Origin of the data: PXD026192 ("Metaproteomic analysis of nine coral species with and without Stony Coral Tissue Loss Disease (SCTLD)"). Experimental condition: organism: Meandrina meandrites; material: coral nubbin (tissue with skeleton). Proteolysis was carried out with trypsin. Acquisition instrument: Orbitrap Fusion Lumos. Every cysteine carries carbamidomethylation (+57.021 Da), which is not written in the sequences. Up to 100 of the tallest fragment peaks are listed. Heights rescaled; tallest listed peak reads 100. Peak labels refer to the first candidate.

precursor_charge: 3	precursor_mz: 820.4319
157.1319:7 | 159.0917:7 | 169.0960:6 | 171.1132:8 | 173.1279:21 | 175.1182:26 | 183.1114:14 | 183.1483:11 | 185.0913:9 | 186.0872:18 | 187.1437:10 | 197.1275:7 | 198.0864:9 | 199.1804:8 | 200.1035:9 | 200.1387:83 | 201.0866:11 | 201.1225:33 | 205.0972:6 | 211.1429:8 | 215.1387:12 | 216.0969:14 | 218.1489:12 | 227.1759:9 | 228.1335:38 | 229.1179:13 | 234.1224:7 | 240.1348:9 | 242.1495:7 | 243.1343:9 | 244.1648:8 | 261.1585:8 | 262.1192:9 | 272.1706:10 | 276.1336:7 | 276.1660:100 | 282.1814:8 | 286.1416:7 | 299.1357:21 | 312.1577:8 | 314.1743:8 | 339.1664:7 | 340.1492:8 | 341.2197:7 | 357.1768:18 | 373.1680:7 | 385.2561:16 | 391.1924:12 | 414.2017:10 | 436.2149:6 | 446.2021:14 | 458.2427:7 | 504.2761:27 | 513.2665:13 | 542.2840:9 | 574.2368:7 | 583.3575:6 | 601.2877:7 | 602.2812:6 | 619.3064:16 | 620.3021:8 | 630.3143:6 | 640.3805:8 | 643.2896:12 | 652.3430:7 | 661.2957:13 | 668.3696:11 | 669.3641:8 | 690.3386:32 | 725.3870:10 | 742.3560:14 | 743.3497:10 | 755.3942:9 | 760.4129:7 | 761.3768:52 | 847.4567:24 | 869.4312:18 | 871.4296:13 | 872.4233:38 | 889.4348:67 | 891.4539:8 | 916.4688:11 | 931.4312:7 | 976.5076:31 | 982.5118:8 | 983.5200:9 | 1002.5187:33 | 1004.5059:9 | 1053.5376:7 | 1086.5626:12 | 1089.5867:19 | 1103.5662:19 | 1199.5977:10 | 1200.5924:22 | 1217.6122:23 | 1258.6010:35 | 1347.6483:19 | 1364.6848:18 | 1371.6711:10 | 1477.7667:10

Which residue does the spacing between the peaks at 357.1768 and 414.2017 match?
Subtraction gives 57.0249, which matches the residue mass of glycine (G) (57.0215).

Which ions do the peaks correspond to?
{"175.1182": "y1+ +R", "276.1660": "y2+ +T", "391.1924": "y3+ +D", "504.2761": "y4+ +I", "619.3064": "y5+ +D", "690.3386": "y6+ +A", "761.3768": "y7+ +A", "889.4348": "y8+ +Q", "1002.5187": "y9+ +I", "1103.5662": "y10+ +T", "1217.6122": "y11+ +N", "1364.6848": "y12+ +F", "1477.7667": "y13+ +L", "228.1335": "b2+ +NI", "357.1768": "b3+ +E", "414.2017": "b4+ +G", "513.2665": "b5+ +V", "669.3641": "b7+ +GV", "869.4312": "b9+ +AE", "982.5118": "b10+ +L", "601.2877": "y5-H2O+", "602.2812": "y5-NH3+", "871.4296": "y8-H2O+", "436.2149": "y8-H2O++", "1199.5977": "y11-H2O+", "1200.5924": "y11-NH3+", "1347.6483": "y12-NH3+", "339.1664": "b3-H2O+", "340.1492": "b3-NH3+", "200.1387": "a2+", "171.1132": "int(VA)", "187.1437": "int(TI-CO)", "197.1275": "int(TI-H2O)", "198.0864": "int(NT-H2O)", "199.1804": "int(LL-CO)", "200.1035": "int(QA)", "201.0866": "int(AE)", "201.1225": "int(DI-CO)", "215.1387": "int(TI)", "216.0969": "int(NT)", "227.1759": "int(LL)", "229.1179": "int(DI)", "234.1224": "int(FN-CO)", "242.1495": "int(IQ)", "243.1343": "int(IE)", "261.1585": "int(LF)", "262.1192": "int(FN)", "286.1416": "int(EGV)", "983.5200": "b10+ isotope"}

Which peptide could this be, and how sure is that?
NIEGVGVAELLFNTIQAADIDTR [very high]

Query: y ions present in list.
y1, y2, y3, y4, y5, y6, y7, y8, y9, y10, y11, y12 and y13.

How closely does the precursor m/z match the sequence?
Theory gives m/z 820.4307; the error is then +1.4 ppm.

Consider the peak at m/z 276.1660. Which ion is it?
That's y2+ at m/z 276.1660, in other words the last 2 residues (TR), charge 1+.

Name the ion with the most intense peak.
The peak at m/z 276.1660 is the ion y2+, which here means the last 2 residues (TR), charge 1+.